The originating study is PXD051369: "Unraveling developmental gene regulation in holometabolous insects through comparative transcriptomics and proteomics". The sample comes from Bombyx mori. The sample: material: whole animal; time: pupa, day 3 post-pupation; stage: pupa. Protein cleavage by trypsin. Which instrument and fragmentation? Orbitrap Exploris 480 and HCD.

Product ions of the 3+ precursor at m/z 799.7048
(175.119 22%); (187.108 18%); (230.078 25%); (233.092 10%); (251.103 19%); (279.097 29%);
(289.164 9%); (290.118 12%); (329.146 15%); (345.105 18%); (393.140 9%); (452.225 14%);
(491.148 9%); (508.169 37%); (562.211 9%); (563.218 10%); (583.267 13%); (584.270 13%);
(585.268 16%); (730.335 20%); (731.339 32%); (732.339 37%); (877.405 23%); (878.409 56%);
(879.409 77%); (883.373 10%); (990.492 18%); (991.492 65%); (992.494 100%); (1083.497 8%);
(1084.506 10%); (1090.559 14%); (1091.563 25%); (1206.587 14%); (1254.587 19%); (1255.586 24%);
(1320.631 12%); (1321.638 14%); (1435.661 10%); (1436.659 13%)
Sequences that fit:
* LAM(+15.99)QEFM(+15.99)IFPTGASTFSEAMR	toss-up
Observed mass: 2396.093 Da
Assignments: 1255.59 (y(12) 13C); 175.12 (y(1)); 1254.59 (y(12)); 883.37 (b(7))
Likely interfering peptide: YDNDVLFFMYNR (2+, m/z 798.86): 279.10 (b(2)); 289.16 (y(2)); 393.14 (b(3)); 452.23 (y(3)); 508.17 (b(4)); 583.27 (y(4)); 730.34 (y(5)); 877.41 (y(6)); 990.49 (y(7))